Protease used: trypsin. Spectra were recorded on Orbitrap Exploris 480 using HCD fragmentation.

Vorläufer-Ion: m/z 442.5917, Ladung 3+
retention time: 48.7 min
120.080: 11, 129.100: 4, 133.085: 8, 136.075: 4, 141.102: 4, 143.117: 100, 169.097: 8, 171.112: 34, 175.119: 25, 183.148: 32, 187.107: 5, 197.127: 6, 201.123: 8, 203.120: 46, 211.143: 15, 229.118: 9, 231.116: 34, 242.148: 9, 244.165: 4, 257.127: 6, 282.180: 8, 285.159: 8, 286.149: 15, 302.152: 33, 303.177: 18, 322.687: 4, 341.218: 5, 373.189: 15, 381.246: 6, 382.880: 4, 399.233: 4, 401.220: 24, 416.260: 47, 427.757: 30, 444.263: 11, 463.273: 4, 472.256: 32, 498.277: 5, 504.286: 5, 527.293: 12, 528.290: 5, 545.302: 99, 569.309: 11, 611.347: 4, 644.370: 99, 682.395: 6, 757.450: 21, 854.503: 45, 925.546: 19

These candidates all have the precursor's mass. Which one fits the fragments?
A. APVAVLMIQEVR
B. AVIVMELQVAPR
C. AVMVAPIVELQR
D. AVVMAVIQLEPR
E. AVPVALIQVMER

C, i.e. AVMVAPIVELQR.

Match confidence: 99%
Ion assignments: 175.119: y1 +R, 303.177: y2 +Q, 416.260: y3 +L, 545.302: y4 +E, 644.370: y5 +V, 322.687: y5++, 757.450: y6 +I, 854.503: y7 +P, 427.757: y7++, 925.546: y8 +A, 463.273: y8++, 171.112: b2 +AV, 302.152: b3 +M, 401.220: b4 +V, 472.256: b5 +A, 569.309: b6 +P, 682.395: b7 +I, 286.149: y2-NH3, 399.233: y3-NH3, 527.293: y4-H2O, 143.117: a2, 444.263: a5, 141.102: internal-AP-CO, 169.097: internal-AP, 183.148: internal-PI-CO, 201.123: internal-VE-CO, 203.120: internal-VM-CO, 211.143: internal-PI, 229.118: internal-VE, 231.116: internal-VM, 242.148: internal-LQ, 282.180: internal-API, 381.246: internal-VAPI